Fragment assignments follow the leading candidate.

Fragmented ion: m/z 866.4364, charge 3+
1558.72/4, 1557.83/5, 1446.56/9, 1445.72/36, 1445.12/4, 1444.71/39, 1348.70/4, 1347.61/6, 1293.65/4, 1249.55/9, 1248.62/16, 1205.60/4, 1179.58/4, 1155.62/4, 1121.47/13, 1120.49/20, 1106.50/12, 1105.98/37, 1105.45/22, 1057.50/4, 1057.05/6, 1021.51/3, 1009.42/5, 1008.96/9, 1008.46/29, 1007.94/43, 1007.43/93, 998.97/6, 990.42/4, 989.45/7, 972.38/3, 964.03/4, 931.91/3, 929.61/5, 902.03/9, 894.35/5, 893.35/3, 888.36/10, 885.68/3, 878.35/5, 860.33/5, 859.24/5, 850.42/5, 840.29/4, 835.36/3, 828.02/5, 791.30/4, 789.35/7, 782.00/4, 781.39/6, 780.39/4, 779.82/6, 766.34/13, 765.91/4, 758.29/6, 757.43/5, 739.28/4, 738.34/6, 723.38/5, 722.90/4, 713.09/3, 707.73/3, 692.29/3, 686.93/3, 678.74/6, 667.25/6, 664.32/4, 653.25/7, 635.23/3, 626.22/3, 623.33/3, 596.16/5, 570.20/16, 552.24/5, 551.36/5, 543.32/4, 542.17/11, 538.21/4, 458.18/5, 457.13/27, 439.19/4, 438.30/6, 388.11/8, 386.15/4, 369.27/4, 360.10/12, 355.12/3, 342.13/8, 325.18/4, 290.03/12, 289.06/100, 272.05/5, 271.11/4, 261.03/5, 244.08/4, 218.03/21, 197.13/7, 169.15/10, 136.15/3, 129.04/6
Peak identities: 781.39 y7, 1007.43 y9 +PE, 1120.49 y10 +L, 1248.62 y11 +K, 1347.61 y12 +V, 1444.71 y13 +P, 722.90 y13++, 1557.83 y14 +L, 1007.94 y18++, 1057.05 y19++ +V, 1105.98 y20++ +P, 218.03 b2 +C(+57.02)G, 289.06 b3 +A, 388.11 b4 +V, 893.35 y8-NH3, 989.45 y9-H2O, 271.11 b3-H2O, 261.03 a3, 360.10 a4, 457.13 a5, 1121.47 y10 M+1, 1249.55 y11 M+1, 1348.70 y12 M+1, 1558.72 y14 M+1
Possible peptides:
1. C(+57.02)GAVPVPDEDLPVKLPESVEFSGR, probability 90%
Calculated mass: 2596.2843 Da | Precursor error: +1.2 ppm | Explained intensity: 51% | Backbone bonds with an ion: 12 of 23 | Protein: Leucine--tRNA ligase (leuS, Q114V5) | Species: Trichodesmium erythraeum | Residues the ladder does not order: C1-G2, P7-D10, P16-E17, S18-R24

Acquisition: Sample species: Trichodesmium erythraeum IMS101. Sample conditions: strain: IMS101. Digestion of the proteins employed trypsin. The measurements were made on Orbitrap Fusion. Low-resolution MS/MS; allow 0.5 m/z on fragment masses.